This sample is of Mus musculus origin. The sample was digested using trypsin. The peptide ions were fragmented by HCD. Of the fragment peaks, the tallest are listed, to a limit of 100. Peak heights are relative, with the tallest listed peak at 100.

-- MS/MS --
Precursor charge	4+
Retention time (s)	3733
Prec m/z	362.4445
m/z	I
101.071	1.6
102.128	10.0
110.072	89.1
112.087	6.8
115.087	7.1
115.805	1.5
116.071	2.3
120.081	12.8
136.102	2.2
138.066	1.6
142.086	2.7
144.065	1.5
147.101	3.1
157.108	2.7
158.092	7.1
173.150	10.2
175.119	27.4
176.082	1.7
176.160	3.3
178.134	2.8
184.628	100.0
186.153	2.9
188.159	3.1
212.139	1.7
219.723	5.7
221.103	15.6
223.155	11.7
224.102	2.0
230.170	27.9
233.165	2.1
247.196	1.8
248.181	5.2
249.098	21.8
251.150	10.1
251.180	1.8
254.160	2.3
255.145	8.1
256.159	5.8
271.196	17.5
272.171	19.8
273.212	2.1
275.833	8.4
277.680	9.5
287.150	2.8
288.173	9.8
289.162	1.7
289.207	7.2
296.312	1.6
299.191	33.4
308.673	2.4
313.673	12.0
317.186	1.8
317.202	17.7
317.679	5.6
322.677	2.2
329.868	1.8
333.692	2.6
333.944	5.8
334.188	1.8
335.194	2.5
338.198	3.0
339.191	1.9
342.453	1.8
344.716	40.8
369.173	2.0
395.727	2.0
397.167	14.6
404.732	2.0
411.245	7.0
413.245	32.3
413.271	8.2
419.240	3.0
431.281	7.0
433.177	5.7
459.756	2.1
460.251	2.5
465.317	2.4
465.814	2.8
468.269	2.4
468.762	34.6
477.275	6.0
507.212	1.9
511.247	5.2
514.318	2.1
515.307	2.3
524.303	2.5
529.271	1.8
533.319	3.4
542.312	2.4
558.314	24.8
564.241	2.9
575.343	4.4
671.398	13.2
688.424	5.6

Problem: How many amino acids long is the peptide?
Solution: 9 residues.

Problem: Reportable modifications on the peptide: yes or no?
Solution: Yes. Modification list: a TMT 6/10/11-plex tag on the N-terminus and phosphorylation on S1.

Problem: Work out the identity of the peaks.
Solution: 175.119 -> y1 +R, 272.171 -> y2 +P, 575.343 -> y4 +FR, 288.173 -> y4(2+), 688.424 -> y5 +L, 344.716 -> y5(2+), 413.245 -> y6(2+) +H, 275.833 -> y6(3+), 477.275 -> y7(2+) +Q, 397.167 -> b1 +[TMT6plex]-S[Phospho], 157.108 -> y1-H2O, 158.092 -> y1-NH3, 254.160 -> y2-H2O, 255.145 -> y2-NH3, 411.245 -> y3-NH3, 558.314 -> y4-NH3, 671.398 -> y5-NH3, 404.732 -> y6-NH3(2+), 468.762 -> y7-NH3(2+), 524.303 -> b3-H3PO4, 369.173 -> a1, 223.155 -> HL-CO internal, 251.150 -> HL internal, 101.071 -> Q immonium, 110.072 -> H immonium, 112.087 -> R-NH3 immonium, 120.081 -> F immonium, 230.170 -> intact tag

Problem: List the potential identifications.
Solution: [TMT6plex]-S[Phospho]PQHLFRPR 99%

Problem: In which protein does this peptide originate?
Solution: Adenylate cyclase type 2 (Adcy2, Q80TL1), residues 471 to 479.

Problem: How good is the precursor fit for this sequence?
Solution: The m/z should be 362.4447 in theory, so the error is -0.5 ppm.

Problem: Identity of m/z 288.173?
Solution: At m/z 288.173 the ion is y4(2+), which denotes the last 4 residues (FRPR), charge 2+.